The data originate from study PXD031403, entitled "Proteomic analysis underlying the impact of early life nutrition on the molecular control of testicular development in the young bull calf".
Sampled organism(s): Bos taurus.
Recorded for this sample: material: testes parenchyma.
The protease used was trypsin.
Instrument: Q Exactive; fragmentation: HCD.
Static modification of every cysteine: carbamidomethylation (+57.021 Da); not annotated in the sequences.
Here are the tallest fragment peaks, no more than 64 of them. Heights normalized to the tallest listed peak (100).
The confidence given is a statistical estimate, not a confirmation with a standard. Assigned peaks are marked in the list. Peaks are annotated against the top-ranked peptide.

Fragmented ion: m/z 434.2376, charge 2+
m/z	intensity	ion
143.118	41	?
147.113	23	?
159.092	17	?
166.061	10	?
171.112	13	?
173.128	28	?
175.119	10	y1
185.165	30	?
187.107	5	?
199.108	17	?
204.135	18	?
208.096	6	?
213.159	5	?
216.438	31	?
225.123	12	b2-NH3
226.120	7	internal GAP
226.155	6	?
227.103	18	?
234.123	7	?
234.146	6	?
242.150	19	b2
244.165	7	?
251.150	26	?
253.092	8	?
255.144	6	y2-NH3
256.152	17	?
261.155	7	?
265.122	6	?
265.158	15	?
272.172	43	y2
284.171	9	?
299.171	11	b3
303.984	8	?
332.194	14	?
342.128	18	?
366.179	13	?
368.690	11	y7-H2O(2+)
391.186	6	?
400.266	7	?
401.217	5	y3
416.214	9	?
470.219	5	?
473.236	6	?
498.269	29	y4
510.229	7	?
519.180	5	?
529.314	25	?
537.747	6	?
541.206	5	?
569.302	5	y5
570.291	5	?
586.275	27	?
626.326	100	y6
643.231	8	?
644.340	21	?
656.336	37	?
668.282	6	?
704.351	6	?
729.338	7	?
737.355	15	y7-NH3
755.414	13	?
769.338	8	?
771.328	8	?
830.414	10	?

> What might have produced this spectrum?
1. LQGAPEPR (confidence 99%)
Likely interfering peptide: KPEDWDERPK (3+, m/z 433.88): y1 147.113, b2 226.155, y2 244.165, y3 400.266, y5 644.340, b6 771.328, y6 830.414